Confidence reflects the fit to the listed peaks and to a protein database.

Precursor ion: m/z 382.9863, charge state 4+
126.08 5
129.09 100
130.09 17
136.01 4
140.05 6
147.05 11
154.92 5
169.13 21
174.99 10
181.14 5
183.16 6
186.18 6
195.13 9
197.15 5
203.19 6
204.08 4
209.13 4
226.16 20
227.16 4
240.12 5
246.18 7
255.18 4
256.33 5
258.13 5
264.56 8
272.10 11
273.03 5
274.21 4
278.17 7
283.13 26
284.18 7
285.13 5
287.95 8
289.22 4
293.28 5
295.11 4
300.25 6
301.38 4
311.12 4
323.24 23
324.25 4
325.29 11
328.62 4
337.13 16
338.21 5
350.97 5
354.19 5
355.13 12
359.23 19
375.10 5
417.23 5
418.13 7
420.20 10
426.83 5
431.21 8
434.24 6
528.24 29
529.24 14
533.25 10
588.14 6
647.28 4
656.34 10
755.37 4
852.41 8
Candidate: [+42.0106]-SKPPPKPVKPGQVK, tentative, 50%; or SK[+42.0106]PPPKPVKPGQVK, tentative, 45%
Source protein: Osteoclast-stimulating factor 1 (Ostf1, Q62422)
Protein positions: 2-15
Taxon: Mus musculus
Neutral mass: 1527.916 Da
Assigned peaks under the best match: 129.09 [y1-H2O], 147.05 [y1], 240.12 [b2-H2O], 246.18 [y2], 258.13 [b2], 264.56 [y5++], 337.13 [b3-H2O], 355.13 [b3], 426.83 [y8++], 431.21 [y4], 528.24 [y5], 529.24 [y5 isotope], 656.34 [y6], 755.37 [y7], 852.41 [y8]

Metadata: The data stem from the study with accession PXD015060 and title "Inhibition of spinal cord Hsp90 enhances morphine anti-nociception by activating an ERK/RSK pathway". Source species: Mus musculus. Sample details: material: spinal cord lysate; extract: SDS-PAGE gel slice, in-gel trypsin digest. The instrument was Orbitrap Fusion Lumos. The fragment scans are low resolution (about ±0.5 m/z).